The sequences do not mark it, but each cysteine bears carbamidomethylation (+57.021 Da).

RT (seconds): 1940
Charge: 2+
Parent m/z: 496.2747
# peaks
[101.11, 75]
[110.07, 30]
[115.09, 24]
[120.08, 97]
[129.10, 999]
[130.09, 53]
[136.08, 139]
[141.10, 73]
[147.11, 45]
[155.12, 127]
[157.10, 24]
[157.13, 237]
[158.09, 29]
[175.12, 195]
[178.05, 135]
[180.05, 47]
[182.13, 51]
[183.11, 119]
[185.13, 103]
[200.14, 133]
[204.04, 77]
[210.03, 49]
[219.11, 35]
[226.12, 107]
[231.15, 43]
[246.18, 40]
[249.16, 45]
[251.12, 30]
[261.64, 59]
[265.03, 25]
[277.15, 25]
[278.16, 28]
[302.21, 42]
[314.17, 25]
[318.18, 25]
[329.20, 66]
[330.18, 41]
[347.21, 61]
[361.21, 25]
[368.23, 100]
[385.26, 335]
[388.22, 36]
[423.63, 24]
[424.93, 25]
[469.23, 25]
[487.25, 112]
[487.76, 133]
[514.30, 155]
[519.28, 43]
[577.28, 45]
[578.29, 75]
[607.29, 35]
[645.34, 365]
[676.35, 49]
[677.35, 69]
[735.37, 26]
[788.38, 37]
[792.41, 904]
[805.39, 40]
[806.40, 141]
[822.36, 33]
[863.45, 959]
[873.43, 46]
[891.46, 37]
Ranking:
* KAFMEPLR	0.99
Modifications: none | Chemical formula: C45H74N12O11S | Monoisotopic mass: 990.5321 Da | Error: +2.8 ppm | Matched intensity: 53% | Protein match: Probable JmjC domain-containing histone demethylation protein 2C (JMJD1C, Q15652) | Order taken from the database: P6-L7
Annotated peaks: y7 (863.45), y6 (792.41), y5 (645.34), y3 (385.26), y1 (175.12), y4 (514.30), parent-NH3++ (487.76), b2 (200.14), b2-NH3 (183.11), y3-NH3 (368.23), immonium F (120.08), a1 (101.11), b3-H2O (329.20), b3 (347.21), b2-H2O (182.13), b3-NH3 (330.18), b5 (607.29), internal AF (219.11), y1-NH3 (158.09), y5-H2O++ (314.17)
Probable second peptide in the scan: ALEVSEDVK, charge 2, m/z 495.26; its peaks: y1 (147.11), b2 (185.13), y2 (246.18), y3 (361.21), y5 (577.28), y6 (676.35), y7 (805.39)

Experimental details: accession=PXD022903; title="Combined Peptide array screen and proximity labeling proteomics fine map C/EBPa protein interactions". The material is from Homo sapiens. The digestion used trypsin. These are HCD spectra.